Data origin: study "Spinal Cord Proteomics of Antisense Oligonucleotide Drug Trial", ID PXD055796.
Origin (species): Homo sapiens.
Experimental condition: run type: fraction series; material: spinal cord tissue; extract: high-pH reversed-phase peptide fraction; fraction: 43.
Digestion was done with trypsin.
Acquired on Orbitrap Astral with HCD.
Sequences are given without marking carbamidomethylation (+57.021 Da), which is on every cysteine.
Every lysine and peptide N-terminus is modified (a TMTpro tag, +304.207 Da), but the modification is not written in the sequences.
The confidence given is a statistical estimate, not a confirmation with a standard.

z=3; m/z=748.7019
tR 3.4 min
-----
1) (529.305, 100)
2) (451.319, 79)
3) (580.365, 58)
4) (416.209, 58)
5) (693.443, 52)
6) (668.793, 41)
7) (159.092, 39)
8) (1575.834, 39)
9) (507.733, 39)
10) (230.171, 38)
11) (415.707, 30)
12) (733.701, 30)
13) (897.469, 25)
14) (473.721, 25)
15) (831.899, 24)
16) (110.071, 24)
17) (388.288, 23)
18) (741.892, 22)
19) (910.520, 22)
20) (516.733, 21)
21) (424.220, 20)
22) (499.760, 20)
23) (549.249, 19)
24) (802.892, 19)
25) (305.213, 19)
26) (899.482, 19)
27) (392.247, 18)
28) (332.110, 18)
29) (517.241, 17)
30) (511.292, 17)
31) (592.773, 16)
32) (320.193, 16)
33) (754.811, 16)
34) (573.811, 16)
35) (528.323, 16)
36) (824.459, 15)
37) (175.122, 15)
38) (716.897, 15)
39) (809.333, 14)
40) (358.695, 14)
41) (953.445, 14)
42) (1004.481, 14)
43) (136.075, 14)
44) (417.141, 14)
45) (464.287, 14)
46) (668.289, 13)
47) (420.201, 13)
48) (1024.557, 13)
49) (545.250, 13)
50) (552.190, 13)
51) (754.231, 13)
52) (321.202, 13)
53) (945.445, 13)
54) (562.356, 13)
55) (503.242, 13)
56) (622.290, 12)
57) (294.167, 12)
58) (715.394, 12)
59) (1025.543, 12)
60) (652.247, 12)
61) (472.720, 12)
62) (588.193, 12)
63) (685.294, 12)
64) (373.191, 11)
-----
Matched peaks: 451.319 [y(1)], 580.365 [y(2)], 693.443 [y(3)], 1024.557 [y(6)], 392.247 [b(1)], 529.305 [b(2)], 715.394 [b(3)], 415.707 [b(4)++], 945.445 [b(5)], 516.733 [b(6)++], 668.289 [b(9)++], 562.356 [y(2)-H2O], 511.292 [b(2)-H2O], 507.733 [b(6)-H2O++], 332.110 [internal DSE], 417.141 [internal WDD], 110.071 [imm(H)], 159.092 [imm(W)], 305.213 [intact tag]
Match: SHWDDSTSDSELEK - very high
Modified residues: only the fixed ones
Molecular formula: C83[13C]14H148N20[15N]4O36
Precursor error: -0.0 ppm
Matched intensity: 41%
Cleavages seen: 11 of 13
Observed mass: 2243.084 Da
Order not shown by the fragments: T7-S8, S10-E11